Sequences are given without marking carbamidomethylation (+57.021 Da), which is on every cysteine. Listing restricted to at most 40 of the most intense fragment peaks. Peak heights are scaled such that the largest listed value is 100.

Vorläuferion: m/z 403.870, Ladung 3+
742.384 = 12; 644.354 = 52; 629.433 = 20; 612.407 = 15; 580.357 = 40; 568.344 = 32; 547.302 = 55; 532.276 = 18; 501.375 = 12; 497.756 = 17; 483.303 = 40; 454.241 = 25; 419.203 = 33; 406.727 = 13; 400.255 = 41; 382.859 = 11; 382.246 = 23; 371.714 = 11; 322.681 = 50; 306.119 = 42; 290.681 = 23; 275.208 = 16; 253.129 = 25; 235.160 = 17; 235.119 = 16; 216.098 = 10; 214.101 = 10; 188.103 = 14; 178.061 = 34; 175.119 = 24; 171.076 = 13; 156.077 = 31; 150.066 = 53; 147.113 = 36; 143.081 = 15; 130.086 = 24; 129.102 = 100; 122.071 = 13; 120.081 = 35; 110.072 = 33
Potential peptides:
* NTSSNRPLSPH (prob. 0.75)
Neutral mass: 1208.588 Da
Annotated peaks:
- 110.072: H immonium
- 156.077: y(1)
- 188.103: a(2)
- 216.098: b(2)
- 235.119: y(2)-H2O
- 253.129: y(2)
- 454.241: y(8)++
- 497.756: y(9)++

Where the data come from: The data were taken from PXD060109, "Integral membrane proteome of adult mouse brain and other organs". Taxonomy: Mus musculus. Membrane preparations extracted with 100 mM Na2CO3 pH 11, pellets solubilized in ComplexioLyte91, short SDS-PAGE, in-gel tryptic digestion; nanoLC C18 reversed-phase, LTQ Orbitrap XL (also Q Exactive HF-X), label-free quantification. The sample: genotype: wild type; material: heart; extract: integral membrane fraction (carbonate-extracted); time: adult. The sample was digested using trypsin.